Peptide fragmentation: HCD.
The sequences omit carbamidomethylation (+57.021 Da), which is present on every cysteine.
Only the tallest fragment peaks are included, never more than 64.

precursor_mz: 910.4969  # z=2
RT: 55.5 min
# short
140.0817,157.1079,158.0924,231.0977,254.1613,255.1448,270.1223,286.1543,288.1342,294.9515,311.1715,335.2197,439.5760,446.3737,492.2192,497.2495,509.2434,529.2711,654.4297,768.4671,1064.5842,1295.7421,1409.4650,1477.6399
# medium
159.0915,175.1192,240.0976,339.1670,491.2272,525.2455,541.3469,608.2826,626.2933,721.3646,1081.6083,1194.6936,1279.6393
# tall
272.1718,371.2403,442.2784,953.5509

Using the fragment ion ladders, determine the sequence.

A neutral mass of 1818.979 Da follows from the precursor at m/z 910.4969 with charge 2+.

Take water plus a proton (19.018) as the start and read the y series from the C-terminus:
y1 175.1192: +156.1014 = R
y2 272.1718: +97.0526 = P
y3 371.2403: +99.0685 = V
y4 442.2784: +71.0381 = A
y5 541.3469: +99.0685 = V
y6 654.4297: +113.0828 = L/I
y7 768.4671: +114.0374 = N
y9 953.5509: +185.0838 = a gap that may be A + N, or G + Q (this step gives no order)
y10 1081.6083: +128.0574 = Q
y11 1194.6936: +113.0853 = L/I
y12 1295.7421: +101.0485 = T
Subtracting the last y ion from MH+: 524.24 = a gap, not read here

b-ion ladder, read starting at the N-terminus, from a single proton (1.007):
b ion 240.0976: +239.0903 = a gap, not read here
b ion 339.1670: +99.0694 = V
b ion 525.2455: +186.0785 = W
b ion 626.2933: +101.0478 = T
b ion 1279.6393: +653.3460 = a gap, not read here

These steps get as far as [239.0903]VWTLQ[185.0838]NLVAVPR, leaving the gaps open. L is written for L/I.

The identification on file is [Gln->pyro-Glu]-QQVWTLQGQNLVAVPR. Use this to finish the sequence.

[Gln->pyro-Glu]-QQ accounts for the 239.0903 gap (calc. 239.091).
GQ accounts for the 185.0838 gap (calc. 185.080).
Total: 1818.974 Da calculated, 1818.979 Da from the precursor.

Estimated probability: 99%
Fragment assignments: y(1) (175.1192), y(2) (272.1718), y(3) (371.2403), y(4) (442.2784), y(5) (541.3469), y(6) (654.4297), y(7) (768.4671), y(9) (953.5509), y(10) (1081.6083), y(11) (1194.6936), y(12) (1295.7421), b(2) (240.0976), b(3) (339.1670), b(4) (525.2455), b(5) (626.2933), b(11) (1279.6393), y(1)-H2O (157.1079), y(1)-NH3 (158.0924), y(2)-H2O (254.1613), y(2)-NH3 (255.1448), y(10)-NH3 (1064.5842), b(5)-H2O (608.2826), b(6)-H2O (721.3646), a(3) (311.1715), a(4) (497.2495), int(WT-H2O) (270.1223), int(VW) (286.1543), int(WT) (288.1342), imm W (159.0915)